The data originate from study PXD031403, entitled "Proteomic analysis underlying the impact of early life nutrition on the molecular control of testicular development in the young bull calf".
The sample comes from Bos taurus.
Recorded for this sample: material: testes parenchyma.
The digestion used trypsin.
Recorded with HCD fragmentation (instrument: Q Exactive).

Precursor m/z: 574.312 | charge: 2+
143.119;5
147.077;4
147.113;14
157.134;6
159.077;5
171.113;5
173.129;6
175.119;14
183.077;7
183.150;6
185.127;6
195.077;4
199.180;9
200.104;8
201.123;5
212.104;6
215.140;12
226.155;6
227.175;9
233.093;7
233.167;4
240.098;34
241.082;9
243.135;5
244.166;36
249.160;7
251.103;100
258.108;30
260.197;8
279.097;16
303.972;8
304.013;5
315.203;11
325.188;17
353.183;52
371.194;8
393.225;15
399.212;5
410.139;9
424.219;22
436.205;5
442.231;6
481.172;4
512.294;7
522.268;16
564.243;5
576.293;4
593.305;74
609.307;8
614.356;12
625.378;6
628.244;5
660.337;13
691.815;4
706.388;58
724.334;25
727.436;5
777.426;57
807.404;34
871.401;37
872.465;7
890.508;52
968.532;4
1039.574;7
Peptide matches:
* EQLAIAEFAR, probability 0.99
Modifications: none
Molecular formula: C51H82N14O16
Explained intensity: 46%
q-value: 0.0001
Protein match: T-complex protein 1 subunit alpha (TCP1, Q32L40)
Order not shown by the fragments: E1-Q2, F8-A9
Peak identities: {"internal LA-28": 157.134, "y1": 175.119, "internal LA": 185.127, "b2-18": 240.098, "b2-17": 241.082, "b2": 258.108, "b3-18": 353.183, "b3": 371.194, "y3": 393.225, "b4-18": 424.219, "b4": 442.231, "y4": 522.268, "y5": 593.305, "y6": 706.388, "y7": 777.426, "y8": 890.508}